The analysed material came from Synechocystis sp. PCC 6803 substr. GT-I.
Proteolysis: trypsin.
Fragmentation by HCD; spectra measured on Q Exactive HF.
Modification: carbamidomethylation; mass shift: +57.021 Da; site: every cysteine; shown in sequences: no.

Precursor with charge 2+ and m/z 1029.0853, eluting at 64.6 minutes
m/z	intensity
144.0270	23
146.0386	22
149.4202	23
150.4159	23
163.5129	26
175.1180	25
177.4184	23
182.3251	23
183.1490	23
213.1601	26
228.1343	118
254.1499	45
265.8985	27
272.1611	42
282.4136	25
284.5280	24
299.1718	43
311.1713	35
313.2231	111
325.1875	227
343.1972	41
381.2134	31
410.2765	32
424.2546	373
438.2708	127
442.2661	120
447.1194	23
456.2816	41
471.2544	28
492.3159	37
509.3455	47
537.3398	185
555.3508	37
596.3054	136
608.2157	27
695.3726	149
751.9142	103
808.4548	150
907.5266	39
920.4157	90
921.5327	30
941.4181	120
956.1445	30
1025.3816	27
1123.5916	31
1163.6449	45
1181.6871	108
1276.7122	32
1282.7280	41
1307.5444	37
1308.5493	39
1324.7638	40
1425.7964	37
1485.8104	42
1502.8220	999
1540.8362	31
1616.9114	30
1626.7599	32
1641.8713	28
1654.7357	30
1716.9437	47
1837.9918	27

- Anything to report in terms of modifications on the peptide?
  None.

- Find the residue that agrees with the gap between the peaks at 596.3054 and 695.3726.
  Gap 99.0672: valine (V), residue mass 99.0684.

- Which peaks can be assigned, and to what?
  213.1601  int. LV
228.1343  b3
254.1499  int. GLT-H2O
272.1611  int. GLT
343.1972  int. AGLT
381.2134  y3
424.2546  b5-H2O
442.2661  b5
537.3398  b6-H2O
555.3508  b6
596.3054  y5
695.3726  y6
751.9142  y13(2+)
808.4548  y7
921.5327  y8
1163.6449  y10
1502.8220  y13
1716.9437  y15

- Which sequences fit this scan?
  1. VAGLTIPELNQILVSQYAK - 99%